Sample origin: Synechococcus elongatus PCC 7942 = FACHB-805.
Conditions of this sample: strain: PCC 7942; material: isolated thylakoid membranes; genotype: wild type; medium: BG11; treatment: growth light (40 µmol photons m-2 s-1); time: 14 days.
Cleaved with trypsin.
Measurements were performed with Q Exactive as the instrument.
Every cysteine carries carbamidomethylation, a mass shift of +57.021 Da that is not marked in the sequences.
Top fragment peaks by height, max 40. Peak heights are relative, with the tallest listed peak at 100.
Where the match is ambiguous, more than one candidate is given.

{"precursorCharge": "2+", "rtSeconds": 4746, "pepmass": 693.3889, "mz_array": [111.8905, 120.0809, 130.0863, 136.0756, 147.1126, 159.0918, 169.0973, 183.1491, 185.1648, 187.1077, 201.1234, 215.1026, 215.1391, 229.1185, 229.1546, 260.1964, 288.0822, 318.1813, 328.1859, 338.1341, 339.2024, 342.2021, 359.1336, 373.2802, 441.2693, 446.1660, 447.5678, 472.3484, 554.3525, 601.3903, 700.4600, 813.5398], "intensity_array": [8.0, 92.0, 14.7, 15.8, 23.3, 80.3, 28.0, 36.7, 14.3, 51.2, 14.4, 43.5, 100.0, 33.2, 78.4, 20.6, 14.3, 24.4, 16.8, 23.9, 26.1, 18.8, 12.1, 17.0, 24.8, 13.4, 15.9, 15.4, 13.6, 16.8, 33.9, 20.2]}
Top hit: VDGDWLVEVLIK (confident)
PTMs: none
Formula: C65H104N14O19
Calculated monoisotopic mass: 1384.7602 Da
Matched intensity: 44%
Ions assigned: 147.11 -> y1, 260.20 -> y2, 373.28 -> y3, 472.35 -> y4, 601.39 -> y5, 700.46 -> y6, 813.54 -> y7, 215.10 -> b2, 130.09 -> y1-NH3, 187.11 -> a2, 288.08 -> internal DGD, 328.19 -> internal VEV, 342.20 -> internal LVE, 359.13 -> internal GDW, 441.27 -> internal LVEV, 159.09 -> W immonium